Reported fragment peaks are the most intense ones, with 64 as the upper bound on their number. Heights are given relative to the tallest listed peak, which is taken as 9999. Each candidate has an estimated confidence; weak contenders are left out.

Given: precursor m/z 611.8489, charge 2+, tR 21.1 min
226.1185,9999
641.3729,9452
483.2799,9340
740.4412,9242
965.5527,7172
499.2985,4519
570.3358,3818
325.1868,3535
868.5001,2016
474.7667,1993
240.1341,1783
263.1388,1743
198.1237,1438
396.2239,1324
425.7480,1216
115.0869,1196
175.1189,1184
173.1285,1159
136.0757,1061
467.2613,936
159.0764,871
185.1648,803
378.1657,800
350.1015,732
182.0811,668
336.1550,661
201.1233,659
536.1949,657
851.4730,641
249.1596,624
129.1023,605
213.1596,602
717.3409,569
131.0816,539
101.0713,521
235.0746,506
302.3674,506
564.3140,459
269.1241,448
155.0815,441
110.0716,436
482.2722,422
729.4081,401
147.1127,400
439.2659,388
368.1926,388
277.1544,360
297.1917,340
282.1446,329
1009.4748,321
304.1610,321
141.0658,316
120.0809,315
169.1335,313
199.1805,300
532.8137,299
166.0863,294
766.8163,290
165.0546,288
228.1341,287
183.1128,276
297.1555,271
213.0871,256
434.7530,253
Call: ASVPQVAAPINR
Assignment confidence: high
Calculated monoisotopic mass: 1221.6830 Da
Error: +0.2 ppm
Stretches of unproven order: A1-S2, P9-N11
Peak labels:
101.0713 → imm Q
131.0816 → a2
141.0658 → b2-H2O
159.0764 → b2
175.1189 → y1
198.1237 → internal PQ-CO
226.1185 → internal PQ
228.1341 → internal QV
240.1341 → b3-H2O
325.1868 → internal VPQ
396.2239 → internal PQVA
434.7530 → y8++
467.2613 → internal PQVAA
474.7667 → y9-NH3++
482.2722 → y4-NH3
483.2799 → y9++
499.2985 → y4
532.8137 → y10++
564.3140 → b6-H2O
570.3358 → y5
641.3729 → y6
740.4412 → y7
851.4730 → y8-NH3
868.5001 → y8
965.5527 → y9

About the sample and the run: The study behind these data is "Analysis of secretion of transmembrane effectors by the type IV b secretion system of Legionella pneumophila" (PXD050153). Sample from Legionella pneumophila. Proteolysis: trypsin. Instrument = Q Exactive; fragmentation = HCD.